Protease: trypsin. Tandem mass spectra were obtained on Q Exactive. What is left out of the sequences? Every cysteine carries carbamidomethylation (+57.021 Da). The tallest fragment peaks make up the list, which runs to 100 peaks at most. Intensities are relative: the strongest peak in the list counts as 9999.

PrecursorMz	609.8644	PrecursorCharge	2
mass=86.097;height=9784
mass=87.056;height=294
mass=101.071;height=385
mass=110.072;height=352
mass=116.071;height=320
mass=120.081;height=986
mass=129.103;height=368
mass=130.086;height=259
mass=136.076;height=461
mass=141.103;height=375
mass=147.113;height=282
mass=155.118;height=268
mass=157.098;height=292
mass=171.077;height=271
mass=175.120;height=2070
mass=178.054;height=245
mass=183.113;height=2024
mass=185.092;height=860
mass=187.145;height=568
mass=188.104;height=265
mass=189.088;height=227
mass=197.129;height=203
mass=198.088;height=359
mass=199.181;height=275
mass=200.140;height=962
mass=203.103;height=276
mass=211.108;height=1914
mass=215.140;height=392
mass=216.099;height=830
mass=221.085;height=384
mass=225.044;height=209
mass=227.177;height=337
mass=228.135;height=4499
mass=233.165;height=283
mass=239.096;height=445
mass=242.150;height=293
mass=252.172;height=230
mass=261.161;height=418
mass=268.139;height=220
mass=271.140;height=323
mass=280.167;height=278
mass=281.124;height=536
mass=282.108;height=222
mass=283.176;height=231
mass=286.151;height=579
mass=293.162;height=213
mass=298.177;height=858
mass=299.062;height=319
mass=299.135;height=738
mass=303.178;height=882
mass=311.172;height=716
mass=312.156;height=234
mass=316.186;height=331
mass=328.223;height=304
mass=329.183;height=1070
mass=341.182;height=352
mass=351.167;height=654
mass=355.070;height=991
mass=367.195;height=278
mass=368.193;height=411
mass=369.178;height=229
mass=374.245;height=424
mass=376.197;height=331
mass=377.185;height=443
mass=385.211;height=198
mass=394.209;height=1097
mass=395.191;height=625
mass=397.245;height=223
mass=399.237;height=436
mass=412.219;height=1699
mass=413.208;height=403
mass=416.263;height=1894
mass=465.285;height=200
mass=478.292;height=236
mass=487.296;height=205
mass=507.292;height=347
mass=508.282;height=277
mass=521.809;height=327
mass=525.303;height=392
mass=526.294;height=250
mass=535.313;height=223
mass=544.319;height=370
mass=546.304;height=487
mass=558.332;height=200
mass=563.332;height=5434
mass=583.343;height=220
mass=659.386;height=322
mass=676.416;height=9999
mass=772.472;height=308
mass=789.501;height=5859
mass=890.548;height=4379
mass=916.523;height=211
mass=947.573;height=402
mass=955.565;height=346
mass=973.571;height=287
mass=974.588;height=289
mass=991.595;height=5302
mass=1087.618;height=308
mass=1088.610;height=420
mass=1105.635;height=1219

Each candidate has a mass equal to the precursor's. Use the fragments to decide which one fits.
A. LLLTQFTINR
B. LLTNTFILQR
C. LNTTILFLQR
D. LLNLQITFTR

Final answer: C, LNTTILFLQR. Matched b and y ions by option: 3 for A, 7 for B, 11 for C and 3 for D.

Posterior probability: 99%
Marked peaks:
* 175.120 = y1
* 303.178 = y2
* 416.263 = y3
* 563.332 = y4
* 676.416 = y5
* 789.501 = y6
* 890.548 = y7
* 991.595 = y8
* 1105.635 = y9
* 228.135 = b2
* 329.183 = b3
* 286.151 = y2-NH3
* 399.237 = y3-NH3
* 546.304 = y4-NH3
* 659.386 = y5-NH3
* 772.472 = y6-NH3
* 487.296 = y8-H2O^2
* 1088.610 = y9-NH3
* 544.319 = y9-H2O^2
* 211.108 = b2-NH3
* 311.172 = b3-H2O
* 312.156 = b3-NH3
* 412.219 = b4-H2O
* 413.208 = b4-NH3
* 525.303 = b5-H2O
* 200.140 = a2
* 185.092 = int TT-H2O
* 187.145 = int TI-CO
* 188.104 = int NT-CO
* 197.129 = int TI-H2O
* 198.088 = int NT-H2O
* 199.181 = int IL-CO
* 203.103 = int TT
* 215.140 = int TI
* 216.099 = int NT
* 227.177 = int IL
* 233.165 = int LF-CO
* 242.150 = int LQ
* 261.161 = int LF
* 298.177 = int TTI-H2O
* 316.186 = int TTI
* 328.223 = int TIL
* 374.245 = int ILF
* 86.097 = immonium L/I
* 87.056 = immonium N
* 101.071 = immonium Q
* 120.081 = immonium F